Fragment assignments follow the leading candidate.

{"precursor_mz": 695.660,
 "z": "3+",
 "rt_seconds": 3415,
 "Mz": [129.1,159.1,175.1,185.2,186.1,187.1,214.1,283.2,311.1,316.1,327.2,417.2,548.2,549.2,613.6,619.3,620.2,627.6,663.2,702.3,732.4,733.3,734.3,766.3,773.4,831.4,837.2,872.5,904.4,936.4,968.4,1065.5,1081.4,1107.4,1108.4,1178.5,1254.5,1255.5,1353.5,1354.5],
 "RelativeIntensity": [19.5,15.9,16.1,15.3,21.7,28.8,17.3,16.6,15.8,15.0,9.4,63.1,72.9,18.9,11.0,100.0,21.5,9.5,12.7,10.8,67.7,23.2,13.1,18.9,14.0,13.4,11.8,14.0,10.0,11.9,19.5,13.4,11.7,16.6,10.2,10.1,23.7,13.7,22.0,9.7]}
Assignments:
- y1, 175.1
- y4, 417.2
- y5, 548.2
- y6, 619.3
- y7, 732.4
- y8, 831.4
- b2, 187.1
- b3, 316.1
- b11, 1107.4
- b12, 1254.5
- b13, 1353.5
- y2-H2O, 214.1
- a2, 159.1
- b12^2+ or y18-H2O^3+, 627.6
- y5 isotope, 549.2
- y6 isotope, 620.2
- y7 isotope, 733.3
- b11 isotope, 1108.4
- b12 isotope, 1255.5
- b13 isotope, 1354.5
Call: GEEFEGGKASDFVLAMGQGR, fairly high
Calculated mass: 2083.9633 Da
Cleavages seen: 9 of 19
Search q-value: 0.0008
Precursor neutral mass: 2083.958 Da
Stretches of unproven order: G1-E2, F4-D11, G17-G19

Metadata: Proteolytic enzyme: trypsin. MS2 spectra: HCD, acquired on Orbitrap Fusion. Fragment m/z values are accurate only to about 0.5.